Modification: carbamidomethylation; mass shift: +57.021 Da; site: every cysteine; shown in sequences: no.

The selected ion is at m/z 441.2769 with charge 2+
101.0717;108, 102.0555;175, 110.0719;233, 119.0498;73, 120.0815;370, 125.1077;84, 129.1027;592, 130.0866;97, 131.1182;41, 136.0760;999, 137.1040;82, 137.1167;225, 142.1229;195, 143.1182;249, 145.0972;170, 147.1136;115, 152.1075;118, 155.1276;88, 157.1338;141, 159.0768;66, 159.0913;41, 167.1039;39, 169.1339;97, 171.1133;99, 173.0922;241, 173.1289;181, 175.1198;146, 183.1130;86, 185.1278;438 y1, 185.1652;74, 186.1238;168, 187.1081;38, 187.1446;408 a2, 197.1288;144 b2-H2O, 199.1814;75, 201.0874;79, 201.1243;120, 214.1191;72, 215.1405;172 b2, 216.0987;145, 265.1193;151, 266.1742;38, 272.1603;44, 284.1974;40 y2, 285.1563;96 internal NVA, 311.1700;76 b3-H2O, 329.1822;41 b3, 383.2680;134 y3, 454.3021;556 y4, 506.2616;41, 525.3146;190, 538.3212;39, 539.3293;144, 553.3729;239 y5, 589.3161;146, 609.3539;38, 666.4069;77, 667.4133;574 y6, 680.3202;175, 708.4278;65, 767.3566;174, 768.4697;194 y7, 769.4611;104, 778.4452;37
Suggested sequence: LTNVAVVR[Label:13C(6)15N(4)] (99%)
PTMs: a heavy SILAC label on R8 | Chemical formula: C32[13C]6H70N8[15N]4O11 | Theoretical neutral mass: 880.5370 Da | Cleavages seen: 7 of 7 | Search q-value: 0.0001 | Precursor neutral mass: 880.539 Da

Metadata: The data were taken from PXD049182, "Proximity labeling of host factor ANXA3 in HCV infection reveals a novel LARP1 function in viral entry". The digestion used trypsin. Instrument: Q Exactive; fragmentation: HCD.